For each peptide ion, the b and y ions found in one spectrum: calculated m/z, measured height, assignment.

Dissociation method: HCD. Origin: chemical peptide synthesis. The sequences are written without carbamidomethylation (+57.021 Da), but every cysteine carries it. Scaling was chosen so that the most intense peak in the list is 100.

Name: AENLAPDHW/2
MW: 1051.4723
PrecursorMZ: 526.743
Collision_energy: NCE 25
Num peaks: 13
201.087 38 b2
205.097 6 y1
315.130 44 b3
342.156 12 y2
426.704 7 y7^2
428.214 18 b4
457.183 3 y3
491.225 2 y8^2
499.251 12 b5
554.236 100 y4
625.273 96 y5
738.357 21 y6
852.400 54 y7

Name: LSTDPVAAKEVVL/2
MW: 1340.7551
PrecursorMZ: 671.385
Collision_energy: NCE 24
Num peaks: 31
132.102 20 y1
201.123 44 b2
231.170 78 y2
302.171 4 b3
330.239 2 y3
417.198 76 b4
442.248 2 b9^2
459.281 1 y4
463.289 60 y9^2
506.769 19 b10^2
514.251 6 b5
520.803 6 y10^2
556.303 51 b11^2
571.327 5 y11^2
587.376 15 y5
605.838 44 b12^2
613.319 23 b6
614.843 5 y12^2
658.413 19 y6
684.356 21 b7
729.451 25 y7
755.393 22 b8
828.519 9 y8
883.488 3 b9
925.572 100 y9
1012.531 20 b10
1040.599 15 y10
1111.599 85 b11
1141.646 13 y11
1210.668 18 b12
1228.678 7 y12

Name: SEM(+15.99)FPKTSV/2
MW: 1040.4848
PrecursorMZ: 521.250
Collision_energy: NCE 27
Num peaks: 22
118.086 15 y1
205.118 17 y2
217.082 38 b2
266.160 1 y5^2
306.166 4 y3
339.695 1 y6^2
364.117 38 b3
368.670 1 b6^2
413.212 40 y7^2
419.194 2 b7^2
434.261 11 y4
462.710 4 b8^2
477.734 4 y8^2
511.186 12 b4
531.314 100 y5
608.238 3 b5
678.382 61 y6
736.333 2 b6
825.417 54 y7
837.381 11 b7
924.413 16 b8
954.460 1 y8

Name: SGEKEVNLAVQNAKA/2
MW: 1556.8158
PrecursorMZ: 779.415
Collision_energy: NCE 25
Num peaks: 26
218.150 45 y2
274.103 10 b3
289.187 22 y3
402.198 30 b4
403.230 35 y4
464.740 7 b9^2
514.275 16 b10^2
531.241 25 b5
531.289 36 y5
578.304 6 b11^2
630.309 63 b6
635.325 14 b12^2
642.867 52 y12^2
670.844 53 b13^2
701.394 76 y7
707.388 19 y13^2
734.891 34 b14^2
735.899 6 y14^2
744.352 29 b7
814.478 26 y8
857.436 48 b8
928.521 100 y9
1155.600 29 b11
1156.632 63 y11
1269.643 14 b12
1340.680 38 b13

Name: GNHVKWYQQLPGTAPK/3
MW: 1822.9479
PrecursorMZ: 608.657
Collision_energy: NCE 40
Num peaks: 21
147.113 30 y1
172.072 4 b2
237.140 12 y5^2
244.166 100 y2
285.666 11 y6^2
309.131 38 b3
315.203 15 y3
361.690 2 b6^2
408.199 29 b4
416.250 5 y4
443.222 5 b7^2
473.272 13 y5
507.251 6 b8^2
536.294 5 b5
570.325 80 y6
683.409 8 y7
722.373 7 b6
811.467 3 y8
885.437 5 b7
1013.495 3 b8
1102.589 2 y10

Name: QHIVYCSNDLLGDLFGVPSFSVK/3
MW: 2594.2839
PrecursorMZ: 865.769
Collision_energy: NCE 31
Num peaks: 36
147.113 3 y1
246.181 2 y2
266.125 5 b2
332.687 2 y6^2
333.213 6 y3
379.209 9 b3
401.189 4 b6^2
444.705 1 b7^2
478.277 14 b4
480.282 4 y4
501.727 1 b8^2
559.240 39 b9^2
567.314 3 y5
615.782 16 b10^2
641.341 12 b5
664.366 100 y6
672.324 9 b11^2
700.835 2 b12^2
758.348 19 b13^2
763.435 12 y7
801.371 9 b6
814.891 3 b14^2
820.456 62 y8
888.403 3 b7
916.935 2 b16^2
967.525 48 y9
1002.446 2 b8
1080.609 9 y10
1117.473 19 b9
1195.636 7 y11
1230.557 17 b10
1252.657 27 y12
1343.641 4 b11
1365.741 6 y13
1515.690 4 b13
1628.774 1 b14

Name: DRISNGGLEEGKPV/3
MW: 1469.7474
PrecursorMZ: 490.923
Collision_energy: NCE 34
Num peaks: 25
118.086 8 y1
215.139 97 y2
236.629 1 b4^2
272.135 5 b2
293.651 3 b5^2
322.162 14 b6^2
329.674 1 y6^2
343.234 5 y3
350.672 4 b7^2
385.219 5 b3
386.216 2 y7^2
400.255 21 y4
407.214 1 b8^2
472.251 5 b4
529.298 17 y5
586.294 10 b5
600.317 1 y12^2
643.316 8 b6
658.341 16 y6
700.337 100 b7
771.425 2 y7
813.421 17 b8
942.464 4 b9
1071.506 1 b10
1128.528 1 b11